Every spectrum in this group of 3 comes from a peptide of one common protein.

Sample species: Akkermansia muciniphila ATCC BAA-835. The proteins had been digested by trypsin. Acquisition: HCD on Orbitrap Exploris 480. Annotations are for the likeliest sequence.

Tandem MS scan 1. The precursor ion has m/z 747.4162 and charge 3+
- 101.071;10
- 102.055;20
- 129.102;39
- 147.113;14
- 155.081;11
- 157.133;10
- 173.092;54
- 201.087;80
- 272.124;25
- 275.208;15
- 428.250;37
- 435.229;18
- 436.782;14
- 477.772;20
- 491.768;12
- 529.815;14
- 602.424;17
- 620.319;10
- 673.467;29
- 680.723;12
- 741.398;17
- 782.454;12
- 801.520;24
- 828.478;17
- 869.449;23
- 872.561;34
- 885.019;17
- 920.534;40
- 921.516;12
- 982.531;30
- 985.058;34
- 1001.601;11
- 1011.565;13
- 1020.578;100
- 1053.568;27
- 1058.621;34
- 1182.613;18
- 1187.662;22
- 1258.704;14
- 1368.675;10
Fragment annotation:
1020.58: y19++
201.09: b2
173.09: a2
920.53: y17++
129.10: y1-H2O
872.56: y8
1058.62: y10
985.06: y18++
982.53: b9
673.47: y6
1053.57: b10
272.12: b3
801.52: y7
869.45: b8
1187.66: y11
102.06: Imm-E
435.23: b8++
1182.61: b11
828.48: y15++
602.42: y5
885.02: y16++
275.21: y2
529.82: y10++
1258.70: y12
436.78: y8++
147.11: y1
1011.57: y19-H2O++
680.72: y19+++
491.77: b9++
1001.60: y9
620.32: b12++
1368.68: b13
101.07: Imm-Q
Proposed peptide: AEAEAIRQLAEGEAQATLLKK
Probability correct: 99%

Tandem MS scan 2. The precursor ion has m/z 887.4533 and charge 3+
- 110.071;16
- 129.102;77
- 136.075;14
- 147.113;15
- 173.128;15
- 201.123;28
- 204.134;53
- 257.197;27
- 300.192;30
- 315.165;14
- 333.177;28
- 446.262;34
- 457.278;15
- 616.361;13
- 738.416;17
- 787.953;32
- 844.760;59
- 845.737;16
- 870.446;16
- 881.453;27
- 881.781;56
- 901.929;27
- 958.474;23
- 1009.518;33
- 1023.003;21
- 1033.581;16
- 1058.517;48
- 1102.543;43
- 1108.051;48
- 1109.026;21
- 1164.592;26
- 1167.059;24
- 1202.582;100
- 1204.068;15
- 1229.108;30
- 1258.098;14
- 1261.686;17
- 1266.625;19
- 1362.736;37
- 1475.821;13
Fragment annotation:
1202.58: y24++
129.10: b2++
844.76: y25+++
881.78: precursor-NH3+++
204.13: y2
1058.52: b21++
1108.05: b22++
1102.54: y22++
446.26: y4
1009.52: y20++
1229.11: b24++
333.18: y3
901.93: b18++
257.20: b2
881.45: precursor-H2O+++
1164.59: b23++
1167.06: y23++
958.47: b19++
1023.00: b20++
1266.63: y25++
457.28: b4
147.11: y1
315.17: y3-H2O
1258.10: y25-NH3++
616.36: y6
Proposed peptide: KKAEGEGMEMVGRGEAAAIEAVLEGK
Probability correct: 99%
Likely interfering peptide: TVVITDINDFRLGLAK (2+), giving b2 201.12, b3 300.19, y9 1033.58, y11 1261.69, y12 1362.74, y13 1475.82

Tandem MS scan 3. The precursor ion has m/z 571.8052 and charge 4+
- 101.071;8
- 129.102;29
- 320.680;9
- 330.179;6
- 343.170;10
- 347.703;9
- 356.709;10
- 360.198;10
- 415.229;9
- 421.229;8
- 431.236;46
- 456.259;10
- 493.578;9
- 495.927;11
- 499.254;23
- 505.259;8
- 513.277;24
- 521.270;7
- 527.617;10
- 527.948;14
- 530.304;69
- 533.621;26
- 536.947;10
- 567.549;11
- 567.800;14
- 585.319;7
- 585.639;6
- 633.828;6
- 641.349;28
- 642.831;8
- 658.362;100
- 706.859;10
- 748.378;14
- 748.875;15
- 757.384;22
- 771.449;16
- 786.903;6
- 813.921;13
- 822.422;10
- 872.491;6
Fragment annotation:
658.36: y6
530.30: y5
431.24: y4
513.28: b5
757.38: b14++
771.45: y7
748.88: b14-NH3++
567.80: precursor-NH3++++ 13C
748.38: b14-H2O++
813.92: b15++
567.55: precursor-NH3++++
360.20: y3
706.86: b13++
822.42: y15++
356.71: b7++
343.17: b3
456.26: b4
415.23: y11+++
347.70: b7-H2O++
505.26: b14+++
642.83: b12++
421.23: b8++
101.07: Imm-Q
521.27: b10++
585.32: b11++
585.64: b16+++
633.83: b12-H2O++
872.49: y8
786.90: y14++
Proposed peptide: RGEIGKAEAEKDQTIQVANAR
Probability correct: 99%

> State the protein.
Band 7 protein (Amuc_0578, B2UPD8).

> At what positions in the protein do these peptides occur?
RGEIGKAEAEKDQTIQVANAR (210-230), AEAEAIRQLAEGEAQATLLKK (339-359), KKAEGEGMEMVGRGEAAAIEAVLEGK (359-384).

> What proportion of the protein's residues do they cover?
That is 67 of 500 residues, so 13%.